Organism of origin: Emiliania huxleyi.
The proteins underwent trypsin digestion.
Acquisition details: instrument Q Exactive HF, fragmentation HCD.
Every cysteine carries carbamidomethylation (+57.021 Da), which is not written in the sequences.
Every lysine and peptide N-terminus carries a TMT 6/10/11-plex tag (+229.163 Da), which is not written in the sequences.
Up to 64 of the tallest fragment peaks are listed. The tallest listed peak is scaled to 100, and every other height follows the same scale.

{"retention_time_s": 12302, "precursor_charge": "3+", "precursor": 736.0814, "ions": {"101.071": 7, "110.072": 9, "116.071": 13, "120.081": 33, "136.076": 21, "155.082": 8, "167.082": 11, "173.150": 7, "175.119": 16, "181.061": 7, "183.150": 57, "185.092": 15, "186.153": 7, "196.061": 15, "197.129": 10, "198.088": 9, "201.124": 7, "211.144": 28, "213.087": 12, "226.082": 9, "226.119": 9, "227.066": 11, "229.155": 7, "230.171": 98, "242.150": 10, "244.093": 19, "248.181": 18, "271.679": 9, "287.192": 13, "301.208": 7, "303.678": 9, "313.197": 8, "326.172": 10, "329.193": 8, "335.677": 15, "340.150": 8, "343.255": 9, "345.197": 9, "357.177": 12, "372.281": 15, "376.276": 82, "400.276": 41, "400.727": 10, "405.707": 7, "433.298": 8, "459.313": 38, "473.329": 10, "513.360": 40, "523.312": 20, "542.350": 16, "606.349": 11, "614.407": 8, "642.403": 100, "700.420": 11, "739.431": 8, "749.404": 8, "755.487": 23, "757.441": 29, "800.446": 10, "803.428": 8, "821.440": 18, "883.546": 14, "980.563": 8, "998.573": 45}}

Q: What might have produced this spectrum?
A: GLLELQDPLIGGTM(ox)M(ox)K 0.99

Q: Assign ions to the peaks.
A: 101.071 is imm. Q, 230.171 is cleaved tag, 287.192 is b1, 303.678 is y3-CH4SO^2, 326.172 is DPL internal, 335.677 is y3^2, 357.177 is LQD internal, 372.281 is a2, 376.276 is y1, 400.276 is b2, 405.707 is y5-H2O^2, 459.313 is y2-CH4SO, 513.360 is b3, 523.312 is y2, 606.349 is y3-CH4SO, 614.407 is a4, 642.403 is b4, 755.487 is b5, 821.440 is y6-CH4SO, 883.546 is b6, 980.563 is b7-H2O, 998.573 is b7

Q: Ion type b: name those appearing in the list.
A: b1, b2, b3, b4, b5, b6 and b7.

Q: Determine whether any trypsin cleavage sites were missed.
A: None.